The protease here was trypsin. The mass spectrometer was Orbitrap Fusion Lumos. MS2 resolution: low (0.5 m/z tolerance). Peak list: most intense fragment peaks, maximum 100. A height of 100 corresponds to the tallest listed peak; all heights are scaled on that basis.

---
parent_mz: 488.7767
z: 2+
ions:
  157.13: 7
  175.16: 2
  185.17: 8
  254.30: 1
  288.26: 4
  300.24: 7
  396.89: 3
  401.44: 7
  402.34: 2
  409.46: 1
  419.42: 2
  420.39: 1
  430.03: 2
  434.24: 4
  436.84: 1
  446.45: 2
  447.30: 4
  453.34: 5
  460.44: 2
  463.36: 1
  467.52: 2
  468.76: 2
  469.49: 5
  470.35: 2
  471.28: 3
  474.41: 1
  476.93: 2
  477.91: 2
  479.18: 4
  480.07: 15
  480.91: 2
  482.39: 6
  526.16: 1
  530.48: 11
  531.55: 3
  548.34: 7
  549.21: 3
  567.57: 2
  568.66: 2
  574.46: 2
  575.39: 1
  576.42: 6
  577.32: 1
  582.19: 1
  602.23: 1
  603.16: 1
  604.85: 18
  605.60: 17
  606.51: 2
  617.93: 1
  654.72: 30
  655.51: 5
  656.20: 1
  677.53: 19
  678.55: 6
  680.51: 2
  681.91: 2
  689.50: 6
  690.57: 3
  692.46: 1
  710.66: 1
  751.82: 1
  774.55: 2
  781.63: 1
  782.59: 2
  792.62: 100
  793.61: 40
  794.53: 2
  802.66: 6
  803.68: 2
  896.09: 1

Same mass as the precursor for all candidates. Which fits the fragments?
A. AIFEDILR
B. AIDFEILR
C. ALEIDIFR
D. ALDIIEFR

B, which is AIDFEILR.

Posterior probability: 0.99
Peak labels: 792.62 (y6), 793.61 (y6 iso1), 677.53 (y5), 480.07 (prec-H2O^2+), 530.48 (y4), 185.17 (b2), 401.44 (y3), 300.24 (b3), 802.66 (b7), 689.50 (b6), 576.42 (b5), 678.55 (y5 iso1), 288.26 (y2), 447.30 (b4), 396.89 (y6^2+), 531.55 (y4 iso1), 690.57 (b6 iso1), 419.42 (a4), 803.68 (b7 iso1), 402.34 (y3 iso1), 577.32 (b5 iso1)